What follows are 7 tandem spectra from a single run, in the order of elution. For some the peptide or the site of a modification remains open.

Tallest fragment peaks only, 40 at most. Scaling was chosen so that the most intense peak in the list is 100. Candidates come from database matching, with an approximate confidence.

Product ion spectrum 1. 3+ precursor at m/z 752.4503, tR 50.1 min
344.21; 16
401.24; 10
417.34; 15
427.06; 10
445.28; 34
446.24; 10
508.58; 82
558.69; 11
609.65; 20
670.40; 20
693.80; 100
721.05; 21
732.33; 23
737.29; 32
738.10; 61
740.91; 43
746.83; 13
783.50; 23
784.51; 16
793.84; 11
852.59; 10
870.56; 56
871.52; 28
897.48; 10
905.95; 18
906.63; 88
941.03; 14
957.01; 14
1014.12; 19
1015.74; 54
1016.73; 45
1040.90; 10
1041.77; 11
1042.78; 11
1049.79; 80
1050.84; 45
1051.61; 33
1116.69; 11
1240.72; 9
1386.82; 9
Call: [+229.1629]-NTPQLSPATTPANK[+229.1629]K[+229.1629], probability 0.99
Mass error: +1.6 ppm; Bonds covered: 9 of 14; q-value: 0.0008; Cleavage: one end was not made by the enzyme; Order not fixed by the main ion series: P3-Q4, P7-A8, P11-K14
Ions assigned:
344.21; 16 [b_1]
401.24; 10 [none]
417.34; 15 [a_2]
427.06; 10 [none]
445.28; 34 [b_2]
446.24; 10 [b_2 isotope]
508.58; 82 [y_5^2+]
558.69; 11 [none]
609.65; 20 [y_7^2+]
670.40; 20 [b_4]
693.80; 100 [y_9^2+]
721.05; 21 [none]
732.33; 23 [none]
737.29; 32 [y_10^2+]
738.10; 61 [none]
740.91; 43 [none]
746.83; 13 [precursor-H2O^3+]
783.50; 23 [b_5]
784.51; 16 [none]
793.84; 11 [y_11^2+]
852.59; 10 [b_6-H2O]
870.56; 56 [b_6]
871.52; 28 [b_6 isotope]
897.48; 10 [none]
905.95; 18 [y_13^2+]
906.63; 88 [none]
941.03; 14 [b_14^2+]
957.01; 14 [y_14^2+]
1014.12; 19 [none]
1015.74; 54 [y_5]
1016.73; 45 [y_5 isotope]
1040.90; 10 [none]
1041.77; 11 [none]
1042.78; 11 [none]
1049.79; 80 [none]
1050.84; 45 [none]
1051.61; 33 [none]
1116.69; 11 [y_6]
1240.72; 9 [b_10]
1386.82; 9 [none]

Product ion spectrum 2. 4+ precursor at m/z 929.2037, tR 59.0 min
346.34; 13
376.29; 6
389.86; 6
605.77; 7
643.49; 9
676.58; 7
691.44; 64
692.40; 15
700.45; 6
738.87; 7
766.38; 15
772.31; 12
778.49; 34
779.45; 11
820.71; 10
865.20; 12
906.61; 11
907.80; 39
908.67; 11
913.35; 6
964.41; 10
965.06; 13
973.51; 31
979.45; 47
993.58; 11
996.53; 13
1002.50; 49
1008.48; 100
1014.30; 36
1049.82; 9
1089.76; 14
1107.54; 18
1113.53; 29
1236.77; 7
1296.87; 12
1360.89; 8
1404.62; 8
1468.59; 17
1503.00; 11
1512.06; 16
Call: [+229.1629]-SSTHPQHNPNENEILVADTYDQSQSPM[+15.9949]AK[+229.1629] isolated at M+1, probability 0.35 / [+229.1629]-SSTHPQHNPNEN[+0.9840]EILVADTYDQSQSPM[+15.9949]AK[+229.1629], probability 0.15 / [+229.1629]-SSTHPQHN[+0.9840]PNENEILVADTYDQSQSPM[+15.9949]AK[+229.1629], probability 0.15 / [+229.1629]-SSTHPQHNPN[+0.9840]ENEILVADTYDQSQSPM[+15.9949]AK[+229.1629], probability 0.15
Ions assigned for the first candidate:
346.34; 13 [y_4^2+]
376.29; 6 [none]
389.86; 6 [y_5^2+]
605.77; 7 [b_14^3+]
643.49; 9 [b_15^3+]
676.58; 7 [b_16^3+]
691.44; 64 [y_4]
692.40; 15 [y_4 isotope]
700.45; 6 [none]
738.87; 7 [none]
766.38; 15 [none]
772.31; 12 [b_19^3+]
778.49; 34 [y_5]
779.45; 11 [y_5 isotope]
820.71; 10 [none]
865.20; 12 [b_21^3+]
906.61; 11 [y_6]
907.80; 39 [b_22^3+ or b_14^2+]
908.67; 11 [none]
913.35; 6 [none]
964.41; 10 [b_15^2+]
965.06; 13 [none]
973.51; 31 [none]
979.45; 47 [b_24^3+]
993.58; 11 [y_7]
996.53; 13 [none]
1002.50; 49 [none]
1008.48; 100 [b_25^3+]
1014.30; 36 [b_16^2+]
1049.82; 9 [b_17^2+]
1089.76; 14 [b_27^3+]
1107.54; 18 [none]
1113.53; 29 [b_28^3+]
1236.77; 7 [y_9]
1296.87; 12 [b_21^2+]
1360.89; 8 [b_22^2+]
1404.62; 8 [b_23^2+]
1468.59; 17 [b_24^2+]
1503.00; 11 [b_25-H2O^2+]
1512.06; 16 [b_25^2+]

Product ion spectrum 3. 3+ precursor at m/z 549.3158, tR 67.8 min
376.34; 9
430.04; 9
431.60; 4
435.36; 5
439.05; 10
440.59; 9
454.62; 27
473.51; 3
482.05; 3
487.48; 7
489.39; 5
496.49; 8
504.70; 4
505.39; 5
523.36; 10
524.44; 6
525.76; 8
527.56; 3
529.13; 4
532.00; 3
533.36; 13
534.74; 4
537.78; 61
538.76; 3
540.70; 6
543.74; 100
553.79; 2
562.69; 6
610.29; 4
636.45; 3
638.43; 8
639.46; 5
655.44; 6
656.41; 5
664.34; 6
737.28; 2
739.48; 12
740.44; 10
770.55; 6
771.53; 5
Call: [+229.1629]-AILQN[+0.9840]HTDFK[+229.1629], probability 0.75 / [+229.1629]-AILQ[+0.9840]NHTDFK[+229.1629], probability 0.20
The peaks do not settle the modification site.
Ions assigned for the first candidate:
376.34; 9 [y_1]
430.04; 9 [y_5-H2O^2+]
431.60; 4 [none]
435.36; 5 [none]
439.05; 10 [y_5^2+]
440.59; 9 [none]
454.62; 27 [b_6^2+]
473.51; 3 [none]
482.05; 3 [none]
487.48; 7 [none]
489.39; 5 [none]
496.49; 8 [y_6^2+]
504.70; 4 [none]
505.39; 5 [none]
523.36; 10 [y_2]
524.44; 6 [none]
525.76; 8 [none]
527.56; 3 [b_3]
529.13; 4 [none]
532.00; 3 [none]
533.36; 13 [none]
534.74; 4 [none]
537.78; 61 [none]
538.76; 3 [none]
540.70; 6 [none]
543.74; 100 [precursor-H2O^3+]
553.79; 2 [none]
562.69; 6 [none]
610.29; 4 [none]
636.45; 3 [none]
638.43; 8 [y_3]
639.46; 5 [none]
655.44; 6 [b_4]
656.41; 5 [none]
664.34; 6 [none]
737.28; 2 [none]
739.48; 12 [y_4]
740.44; 10 [none]
770.55; 6 [b_5]
771.53; 5 [none]

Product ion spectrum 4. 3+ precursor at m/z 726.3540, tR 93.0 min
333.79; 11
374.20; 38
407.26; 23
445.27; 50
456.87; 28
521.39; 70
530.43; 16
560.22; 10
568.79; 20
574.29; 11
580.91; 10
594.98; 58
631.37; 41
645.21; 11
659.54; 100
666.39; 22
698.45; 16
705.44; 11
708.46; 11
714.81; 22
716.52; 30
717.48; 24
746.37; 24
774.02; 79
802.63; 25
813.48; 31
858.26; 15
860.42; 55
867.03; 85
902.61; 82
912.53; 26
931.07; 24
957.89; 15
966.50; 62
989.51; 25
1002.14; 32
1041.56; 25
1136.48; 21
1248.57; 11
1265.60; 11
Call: [+229.1629]-HDIAFVEFENDGQ[+0.9840]AGAAR, probability 0.99
Mass error: +0.6 ppm; Bonds covered: 14 of 17; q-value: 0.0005; Order not fixed by the main ion series: H1-A4
Ions assigned:
333.79; 11 [b_4^2+]
374.20; 38 [y_4]
407.26; 23 [b_5^2+]
445.27; 50 [y_5]
456.87; 28 [b_6^2+]
521.39; 70 [b_7^2+]
530.43; 16 [none]
560.22; 10 [y_11-NH3^2+ or y_11-H2O^2+]
568.79; 20 [y_11^2+]
574.29; 11 [y_6]
580.91; 10 [none]
594.98; 58 [b_8^2+]
631.37; 41 [y_7]
645.21; 11 [none]
659.54; 100 [b_9^2+]
666.39; 22 [b_4]
698.45; 16 [none]
705.44; 11 [none]
708.46; 11 [none]
714.81; 22 [none]
716.52; 30 [b_10^2+]
717.48; 24 [none]
746.37; 24 [y_8]
774.02; 79 [b_11^2+]
802.63; 25 [b_12^2+]
813.48; 31 [b_5]
858.26; 15 [none]
860.42; 55 [y_9]
867.03; 85 [b_13^2+]
902.61; 82 [b_14^2+]
912.53; 26 [b_6]
931.07; 24 [b_15^2+]
957.89; 15 [none]
966.50; 62 [b_16^2+]
989.51; 25 [y_10]
1002.14; 32 [b_17^2+]
1041.56; 25 [b_7]
1136.48; 21 [y_11]
1248.57; 11 [y_12-NH3]
1265.60; 11 [y_12]

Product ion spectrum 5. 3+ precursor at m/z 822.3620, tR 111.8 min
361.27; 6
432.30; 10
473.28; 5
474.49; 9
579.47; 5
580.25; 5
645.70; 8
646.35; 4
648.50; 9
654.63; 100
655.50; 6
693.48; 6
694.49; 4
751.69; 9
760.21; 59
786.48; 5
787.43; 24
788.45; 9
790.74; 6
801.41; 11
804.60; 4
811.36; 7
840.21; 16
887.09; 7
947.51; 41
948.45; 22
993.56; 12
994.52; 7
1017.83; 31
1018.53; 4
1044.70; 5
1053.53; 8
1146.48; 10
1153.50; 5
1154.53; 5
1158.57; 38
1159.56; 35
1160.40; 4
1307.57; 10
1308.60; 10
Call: [+229.1629]-AGDWQC[+57.0215]PNPGC[+57.0215]GN[+0.9840]QNFAWR, probability 0.50 / [+229.1629]-AGDWQC[+57.0215]PNPGC[+57.0215]GNQ[+0.9840]NFAWR, probability 0.35 / [+229.1629]-AGDWQC[+57.0215]PNPGC[+57.0215]GNQN[+0.9840]FAWR, probability 0.10
The peaks do not settle the modification site.
Ions assigned for the first candidate:
361.27; 6 [y_2]
432.30; 10 [y_3]
473.28; 5 [b_3]
474.49; 9 [b_6^2+]
579.47; 5 [y_4]
580.25; 5 [none]
645.70; 8 [none]
646.35; 4 [none]
648.50; 9 [none]
654.63; 100 [y_11^2+]
655.50; 6 [none]
693.48; 6 [y_5]
694.49; 4 [none]
751.69; 9 [none]
760.21; 59 [y_13^2+]
786.48; 5 [none]
787.43; 24 [b_5]
788.45; 9 [b_5 isotope]
790.74; 6 [none]
801.41; 11 [none]
804.60; 4 [none]
811.36; 7 [none]
840.21; 16 [y_14^2+]
887.09; 7 [b_14^2+]
947.51; 41 [b_6]
948.45; 22 [b_6 isotope]
993.56; 12 [y_8]
994.52; 7 [y_8 isotope]
1017.83; 31 [b_16^2+]
1018.53; 4 [none]
1044.70; 5 [none]
1053.53; 8 [none]
1146.48; 10 [b_18^2+]
1153.50; 5 [y_9]
1154.53; 5 [none]
1158.57; 38 [b_8]
1159.56; 35 [none]
1160.40; 4 [none]
1307.57; 10 [y_11]
1308.60; 10 [y_11 isotope]

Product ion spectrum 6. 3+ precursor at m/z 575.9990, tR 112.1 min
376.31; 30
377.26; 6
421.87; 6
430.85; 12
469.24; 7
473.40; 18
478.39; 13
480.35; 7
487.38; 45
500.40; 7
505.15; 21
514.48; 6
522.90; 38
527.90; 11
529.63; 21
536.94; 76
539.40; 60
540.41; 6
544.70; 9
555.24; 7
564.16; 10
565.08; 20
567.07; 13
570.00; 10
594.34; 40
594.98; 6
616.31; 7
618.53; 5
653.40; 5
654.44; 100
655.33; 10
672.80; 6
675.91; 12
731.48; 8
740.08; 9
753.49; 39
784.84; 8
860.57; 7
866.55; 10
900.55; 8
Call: FK[+229.1629]PEELVDYK[+229.1629], probability 0.99
Mass error: -0.2 ppm; Bonds covered: 6 of 9; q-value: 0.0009; Order not fixed by the main ion series: F1-E4
Ions assigned:
376.31; 30 [y_1]
377.26; 6 [none]
421.87; 6 [b_5-H2O^2+]
430.85; 12 [b_5^2+]
469.24; 7 [none]
473.40; 18 [none]
478.39; 13 [b_6-H2O^2+]
480.35; 7 [none]
487.38; 45 [b_6^2+ or b_2-H2O]
500.40; 7 [none]
505.15; 21 [none]
514.48; 6 [none]
522.90; 38 [none]
527.90; 11 [b_7-H2O^2+]
529.63; 21 [none]
536.94; 76 [b_7^2+]
539.40; 60 [y_2]
540.41; 6 [y_2 isotope]
544.70; 9 [none]
555.24; 7 [none]
564.16; 10 [none]
565.08; 20 [none]
567.07; 13 [none]
570.00; 10 [precursor-H2O^3+]
594.34; 40 [b_8^2+]
594.98; 6 [none]
616.31; 7 [none]
618.53; 5 [none]
653.40; 5 [none]
654.44; 100 [y_3]
655.33; 10 [y_3 isotope]
672.80; 6 [none]
675.91; 12 [b_9^2+]
731.48; 8 [b_4]
740.08; 9 [none]
753.49; 39 [y_4]
784.84; 8 [none]
860.57; 7 [b_5]
866.55; 10 [y_5]
900.55; 8 [none]

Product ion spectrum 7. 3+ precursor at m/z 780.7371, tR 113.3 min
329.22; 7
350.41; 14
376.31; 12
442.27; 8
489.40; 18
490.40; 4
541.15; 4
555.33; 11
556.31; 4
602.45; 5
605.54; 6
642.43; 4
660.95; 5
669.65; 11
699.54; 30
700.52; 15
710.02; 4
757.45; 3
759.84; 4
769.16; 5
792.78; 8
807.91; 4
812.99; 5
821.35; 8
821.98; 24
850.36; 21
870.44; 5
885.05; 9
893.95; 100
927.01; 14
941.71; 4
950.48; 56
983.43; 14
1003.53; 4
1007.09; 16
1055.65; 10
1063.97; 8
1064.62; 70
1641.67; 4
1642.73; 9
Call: NVDLLSDM[+15.9949]VQEHDEPILK[+229.1629], probability 0.99
Mass error: +0.6 ppm; Bonds covered: 13 of 17; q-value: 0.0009; Order not fixed by the main ion series: N1-V2, M8-V9, H12-E14
Ions assigned:
329.22; 7 [b_3]
350.41; 14 [y_4^2+]
376.31; 12 [y_1]
442.27; 8 [b_4]
489.40; 18 [y_2]
490.40; 4 [y_2 isotope]
541.15; 4 [y_7^2+]
555.33; 11 [b_5]
556.31; 4 [b_5 isotope]
602.45; 5 [y_3]
605.54; 6 [y_8^2+]
642.43; 4 [b_6]
660.95; 5 [none]
669.65; 11 [y_9^2+]
699.54; 30 [y_4]
700.52; 15 [y_4 isotope]
710.02; 4 [none]
757.45; 3 [b_7]
759.84; 4 [none]
769.16; 5 [none]
792.78; 8 [y_11^2+]
807.91; 4 [none]
812.99; 5 [none]
821.35; 8 [b_14^2+]
821.98; 24 [none]
850.36; 21 [y_12^2+]
870.44; 5 [none]
885.05; 9 [none]
893.95; 100 [none]
927.01; 14 [none]
941.71; 4 [none]
950.48; 56 [y_14^2+]
983.43; 14 [b_17^2+]
1003.53; 4 [b_9]
1007.09; 16 [none]
1055.65; 10 [none]
1063.97; 8 [y_16^2+]
1064.62; 70 [none]
1641.67; 4 [b_14]
1642.73; 9 [none]

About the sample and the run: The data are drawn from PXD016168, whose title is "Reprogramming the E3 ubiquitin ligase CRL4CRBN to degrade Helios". The biological material was derived from Homo sapiens. Digestion: trypsin. Instrument: Orbitrap Fusion Lumos (fragmentation by CID). MS2 resolution: low (0.5 m/z tolerance).